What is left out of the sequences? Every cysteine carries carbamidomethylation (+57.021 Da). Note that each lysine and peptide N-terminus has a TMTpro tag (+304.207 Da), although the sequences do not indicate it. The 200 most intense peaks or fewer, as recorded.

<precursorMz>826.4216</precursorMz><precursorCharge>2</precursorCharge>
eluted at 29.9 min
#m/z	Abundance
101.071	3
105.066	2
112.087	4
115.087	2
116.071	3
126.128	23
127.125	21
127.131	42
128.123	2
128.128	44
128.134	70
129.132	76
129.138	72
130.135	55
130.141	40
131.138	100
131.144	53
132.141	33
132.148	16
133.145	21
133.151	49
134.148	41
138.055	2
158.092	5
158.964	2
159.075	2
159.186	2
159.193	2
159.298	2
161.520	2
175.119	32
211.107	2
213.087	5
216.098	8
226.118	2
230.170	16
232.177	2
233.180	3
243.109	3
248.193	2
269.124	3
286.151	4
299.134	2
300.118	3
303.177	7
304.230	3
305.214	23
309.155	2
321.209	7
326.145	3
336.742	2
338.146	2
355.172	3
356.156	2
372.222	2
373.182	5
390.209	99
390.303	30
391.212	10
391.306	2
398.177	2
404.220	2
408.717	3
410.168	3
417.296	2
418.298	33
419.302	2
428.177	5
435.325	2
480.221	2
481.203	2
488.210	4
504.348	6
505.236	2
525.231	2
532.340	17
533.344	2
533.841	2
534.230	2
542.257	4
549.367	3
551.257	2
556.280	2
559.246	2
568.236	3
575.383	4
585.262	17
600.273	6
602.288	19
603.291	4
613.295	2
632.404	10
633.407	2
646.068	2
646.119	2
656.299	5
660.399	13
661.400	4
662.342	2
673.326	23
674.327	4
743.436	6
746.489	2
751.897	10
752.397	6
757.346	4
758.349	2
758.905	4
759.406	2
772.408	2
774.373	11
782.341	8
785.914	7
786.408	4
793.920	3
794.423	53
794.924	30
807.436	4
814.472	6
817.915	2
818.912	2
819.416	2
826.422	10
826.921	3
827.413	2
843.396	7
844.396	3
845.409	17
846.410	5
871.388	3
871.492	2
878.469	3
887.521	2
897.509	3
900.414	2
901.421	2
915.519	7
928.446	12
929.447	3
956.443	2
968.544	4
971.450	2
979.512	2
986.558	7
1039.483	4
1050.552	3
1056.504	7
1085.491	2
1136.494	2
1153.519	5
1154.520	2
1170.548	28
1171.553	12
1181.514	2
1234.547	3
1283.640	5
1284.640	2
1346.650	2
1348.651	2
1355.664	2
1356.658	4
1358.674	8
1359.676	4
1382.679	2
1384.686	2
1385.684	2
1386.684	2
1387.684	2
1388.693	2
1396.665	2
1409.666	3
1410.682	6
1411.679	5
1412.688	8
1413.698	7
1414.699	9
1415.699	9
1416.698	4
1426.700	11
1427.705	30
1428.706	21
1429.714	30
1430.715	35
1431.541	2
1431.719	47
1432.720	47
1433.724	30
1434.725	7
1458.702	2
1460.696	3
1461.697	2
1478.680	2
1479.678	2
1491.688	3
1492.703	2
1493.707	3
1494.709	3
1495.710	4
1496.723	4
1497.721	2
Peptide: INQM(ox)ATAPDSQR
Assignment confidence: 99%
Modified residues: oxidation on M4; Elemental formula: C61[13C]7H115N19[15N]2O24S; Monoisotopic mass: 1650.8320 Da; Precursor error: -2.0 ppm; Share of listed intensity explained: 69%; Backbone bonds with an ion: 11 of 11; Stretches of unproven order: none
Assigned peaks: [(101.07, "Q immonium"), (112.09, "R-NH3 immonium"), (126.13, "tag reporter"), (127.13, "tag reporter"), (127.13, "tag reporter"), (128.12, "tag reporter"), (128.13, "tag reporter"), (128.13, "tag reporter"), (129.13, "tag reporter"), (129.14, "tag reporter"), (130.14, "tag reporter"), (130.14, "tag reporter"), (131.14, "tag reporter"), (131.14, "tag reporter"), (132.14, "tag reporter"), (132.15, "tag reporter"), (133.15, "tag reporter"), (133.15, "tag reporter"), (134.15, "tag reporter"), (158.09, "y1-NH3"), (175.12, "y1"), (286.15, "y2-NH3"), (300.12, "int(PDS)"), (303.18, "y2"), (305.21, "whole tag"), (373.18, "y3-NH3"), (390.21, "y3"), (390.30, "a1"), (391.21, "y3 13C"), (391.31, "a1 13C"), (418.30, "b1"), (419.30, "b1 13C"), (428.18, "int(PDSQ)"), (488.21, "y4-NH3"), (504.35, "a2"), (505.24, "y4"), (532.34, "b2"), (533.34, "b2 13C"), (585.26, "y5-NH3"), (602.29, "y5"), (603.29, "y5 13C"), (632.40, "a3"), (633.41, "a3 13C"), (656.30, "y6-NH3"), (660.40, "b3"), (661.40, "b3 13C"), (673.33, "y6"), (674.33, "y6 13C"), (743.44, "b4-CH4SO"), (757.35, "y7-NH3"), (758.35, "y7-NH3 13C"), (774.37, "y7"), (794.42, "precursor-CH4SO++"), (794.92, "precursor-CH4SO++ 13C"), (807.44, "b4"), (814.47, "b5-CH4SO"), (817.92, "precursor-NH3++"), (826.42, "precursor++"), (826.92, "precursor++ 13C"), (845.41, "y8"), (846.41, "y8 13C"), (878.47, "b5"), (915.52, "b6-CH4SO"), (928.45, "y9-CH4SO"), (929.45, "y9-CH4SO 13C"), (979.51, "b6"), (986.56, "b7-CH4SO"), (1050.55, "b7"), (1056.50, "y10-CH4SO"), (1170.55, "y11-CH4SO"), (1171.55, "y11-CH4SO 13C"), (1234.55, "y11"), (1460.70, "b11-NH3"), (1461.70, "b11-NH3 13C")]

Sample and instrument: The sample analysed here came from Homo sapiens. Conditions of this sample: strain: HEK293; material: cells; fraction: 8. The digestion used trypsin. Recorded with HCD fragmentation (instrument: Q Exactive).